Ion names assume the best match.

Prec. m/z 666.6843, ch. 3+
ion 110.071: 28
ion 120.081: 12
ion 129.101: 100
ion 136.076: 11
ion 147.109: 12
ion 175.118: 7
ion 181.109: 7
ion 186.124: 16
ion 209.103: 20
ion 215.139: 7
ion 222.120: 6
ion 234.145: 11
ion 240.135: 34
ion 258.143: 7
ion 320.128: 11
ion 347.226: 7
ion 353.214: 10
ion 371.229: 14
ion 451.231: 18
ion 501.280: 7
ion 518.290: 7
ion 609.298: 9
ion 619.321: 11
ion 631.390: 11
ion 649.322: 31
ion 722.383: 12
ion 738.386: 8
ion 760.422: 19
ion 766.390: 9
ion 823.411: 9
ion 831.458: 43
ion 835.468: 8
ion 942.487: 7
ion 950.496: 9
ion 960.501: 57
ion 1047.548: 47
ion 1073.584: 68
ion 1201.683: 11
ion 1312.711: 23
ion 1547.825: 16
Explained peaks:
ion	m/z
imm H	110.071
imm F	120.081
y1-H2O	129.101
imm Y	136.076
a2	181.109
b2	209.103
b4	451.231
int PAFGK	501.280
b6	619.321
y7	722.383
b7	766.390
b8	823.411
y8	835.468
y9	950.496
y10	1047.548
y15	1547.825
Candidate: HALEPAFGKPDLAAAQAYK, very strong, 99%
PTMs: none
Chemical formula: C92H140N24O26
Precursor mass error: -3.0 ppm
Intensity explained: 43%
Bonds covered: 9 of 18
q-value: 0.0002
Precursor neutral mass: 1997.031 Da
Likely also present: EKLEAELETIR, charge 2, m/z 665.86; its peaks: y1 175.118, b2 258.143, b3 371.229, y6 760.422, y7 831.458, y8 960.501, y9 1073.584, y10 1201.683

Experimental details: Proteins were proteolysed with trypsin.